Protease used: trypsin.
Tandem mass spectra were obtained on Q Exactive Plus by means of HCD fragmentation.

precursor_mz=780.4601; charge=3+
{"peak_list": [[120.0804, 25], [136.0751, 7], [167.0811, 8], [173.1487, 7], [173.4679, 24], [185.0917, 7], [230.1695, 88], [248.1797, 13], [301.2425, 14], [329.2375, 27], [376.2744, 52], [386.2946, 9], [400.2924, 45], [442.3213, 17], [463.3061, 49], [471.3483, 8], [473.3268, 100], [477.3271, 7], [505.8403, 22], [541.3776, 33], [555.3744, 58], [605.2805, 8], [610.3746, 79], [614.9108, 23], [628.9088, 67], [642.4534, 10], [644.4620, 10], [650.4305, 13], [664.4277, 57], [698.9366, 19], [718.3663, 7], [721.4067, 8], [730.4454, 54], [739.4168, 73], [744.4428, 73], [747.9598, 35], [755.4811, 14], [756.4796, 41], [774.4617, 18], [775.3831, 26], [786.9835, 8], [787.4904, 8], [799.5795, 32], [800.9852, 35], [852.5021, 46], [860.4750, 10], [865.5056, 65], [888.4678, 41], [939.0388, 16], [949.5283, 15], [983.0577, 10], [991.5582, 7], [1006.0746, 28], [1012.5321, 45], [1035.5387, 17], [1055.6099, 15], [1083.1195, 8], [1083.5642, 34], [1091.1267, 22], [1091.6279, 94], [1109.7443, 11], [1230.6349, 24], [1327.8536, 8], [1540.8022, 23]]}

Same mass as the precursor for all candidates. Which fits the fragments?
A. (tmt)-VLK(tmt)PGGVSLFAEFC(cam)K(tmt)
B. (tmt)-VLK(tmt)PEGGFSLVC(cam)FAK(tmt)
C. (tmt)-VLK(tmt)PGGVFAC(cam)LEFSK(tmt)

(tmt)-VLK(tmt)PGGVFAC(cam)LEFSK(tmt), choice C. Looking at matched b and y ions, we get 13 for A, 8 for B and 26 for C.

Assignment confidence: 99%
Identified fragments: 120.0804 = imm(F) | 230.1695 = tag ion | 301.2425 = a1 | 329.2375 = b1 | 376.2744 = y1 | 400.2924 = b3^2 | 442.3213 = b2 | 463.3061 = y2 | 471.3483 = int LK(tmt) | 477.3271 = b5^2 | 505.8403 = b6^2 | 555.3744 = b7^2 | 610.3746 = y3 | 628.9088 = b8^2 | 664.4277 = b9^2 | 721.4067 = y4-H2O | 739.4168 = y4 | 744.4428 = b10^2 | 774.4617 = prec-H2O^3 | 799.5795 = b3 | 800.9852 = b11^2 | 852.5021 = y5 | 865.5056 = b12^2 | 939.0388 = b13^2 | 949.5283 = y13^2 | 1006.0746 = y14^2 | 1012.5321 = y6 | 1083.5642 = y7 | 1109.7443 = b7 | 1230.6349 = y8 | 1327.8536 = b9 | 1540.8022 = y12